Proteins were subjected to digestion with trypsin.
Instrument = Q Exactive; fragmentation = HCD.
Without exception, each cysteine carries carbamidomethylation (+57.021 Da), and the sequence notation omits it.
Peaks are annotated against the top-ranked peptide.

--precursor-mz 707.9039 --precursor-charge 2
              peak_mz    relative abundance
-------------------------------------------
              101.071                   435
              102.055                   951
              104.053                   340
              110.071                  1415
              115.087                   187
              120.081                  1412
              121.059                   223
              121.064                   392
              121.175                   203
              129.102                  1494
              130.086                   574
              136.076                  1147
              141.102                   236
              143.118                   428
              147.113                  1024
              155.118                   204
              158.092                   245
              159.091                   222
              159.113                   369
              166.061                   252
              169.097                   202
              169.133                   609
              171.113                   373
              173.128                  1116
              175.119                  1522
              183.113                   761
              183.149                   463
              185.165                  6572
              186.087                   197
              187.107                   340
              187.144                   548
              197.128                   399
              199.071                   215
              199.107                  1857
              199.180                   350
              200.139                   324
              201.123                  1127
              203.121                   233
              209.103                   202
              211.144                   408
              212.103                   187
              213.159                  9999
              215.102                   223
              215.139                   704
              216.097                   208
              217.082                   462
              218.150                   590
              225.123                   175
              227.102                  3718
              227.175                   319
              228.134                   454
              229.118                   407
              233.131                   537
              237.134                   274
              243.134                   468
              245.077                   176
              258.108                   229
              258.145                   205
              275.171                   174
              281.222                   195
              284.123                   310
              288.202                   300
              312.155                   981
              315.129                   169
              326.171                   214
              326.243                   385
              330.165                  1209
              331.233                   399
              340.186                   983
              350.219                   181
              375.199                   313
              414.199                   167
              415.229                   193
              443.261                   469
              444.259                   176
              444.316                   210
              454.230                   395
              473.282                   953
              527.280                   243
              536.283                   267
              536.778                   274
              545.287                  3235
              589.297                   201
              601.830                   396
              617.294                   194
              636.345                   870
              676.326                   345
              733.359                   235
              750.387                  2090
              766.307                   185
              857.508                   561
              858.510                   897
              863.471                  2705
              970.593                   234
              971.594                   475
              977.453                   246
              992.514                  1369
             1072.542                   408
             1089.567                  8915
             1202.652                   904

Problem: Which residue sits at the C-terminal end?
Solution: Arginine, written R.

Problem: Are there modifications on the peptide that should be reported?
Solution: No, nothing to report.

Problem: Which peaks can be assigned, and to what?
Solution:
Imm-Q 101.071
Imm-E 102.055
Imm-Y 136.076
y1-NH3 158.092
y1 175.119
internal-IP-CO 183.149
a2 185.165
internal-GQ 186.087
internal-PE-CO 199.107
internal-IN-CO 200.139
internal-IP 211.144
b2 213.159
internal-EI-CO 215.139
internal-EI-H2O 225.123
internal-PE 227.102
internal-IN 228.134
internal-EI 243.134
y2 288.202
b3 326.243
internal-IPE 340.186
internal-PEIN 454.230
y4 473.282
y9-H2O(2+) 536.283
y9-NH3(2+) 536.778
y9(2+) 545.287
y10(2+) 601.830
internal-PEINY 617.294
y5 636.345
y6-NH3 733.359
y6 750.387
y7 863.471
y8 992.514
y9-NH3 1072.542
y9 1089.567
y10 1202.652

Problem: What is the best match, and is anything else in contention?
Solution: IVIPEINYGQLR (prob. 99%)